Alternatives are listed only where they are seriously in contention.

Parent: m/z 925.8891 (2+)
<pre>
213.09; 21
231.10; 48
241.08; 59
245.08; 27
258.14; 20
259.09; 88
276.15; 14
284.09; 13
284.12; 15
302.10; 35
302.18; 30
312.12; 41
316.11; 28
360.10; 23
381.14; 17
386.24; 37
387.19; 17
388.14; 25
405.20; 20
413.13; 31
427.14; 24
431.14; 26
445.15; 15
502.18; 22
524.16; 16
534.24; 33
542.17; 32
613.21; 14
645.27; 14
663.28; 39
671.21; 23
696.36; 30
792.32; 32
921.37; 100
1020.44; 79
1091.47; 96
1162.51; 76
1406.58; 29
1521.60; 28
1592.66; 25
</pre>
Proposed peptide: EEEKNKGDEEEEEEK (fairly high)
Modified residues: none | Calculated monoisotopic mass: 1849.7701 Da | Share of listed intensity explained: 42% | Cleavages seen: 8 of 14 | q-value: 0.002 | Protein: Calnexin (Canx, P35565) | Protein positions: 532-546 | Taxon: Rattus norvegicus
Assigned peaks: 276.15 y2 +EK | 405.20 y3 +E | 534.24 y4 +E | 663.28 y5 +E | 792.32 y6 +E | 921.37 y7 +E | 259.09 b2 +EE | 388.14 b3 +E | 258.14 y2-H2O | 387.19 y3-H2O | 645.27 y5-H2O | 241.08 b2-H2O | 231.10 a2 | 302.10 GDE internal | 431.14 GDEE internal

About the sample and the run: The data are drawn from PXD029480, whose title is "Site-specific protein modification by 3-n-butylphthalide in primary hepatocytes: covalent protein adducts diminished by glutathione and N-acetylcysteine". This sample is of Rattus norvegicus origin. Proteolysis: trypsin. Acquisition instrument: Q Exactive HF-X.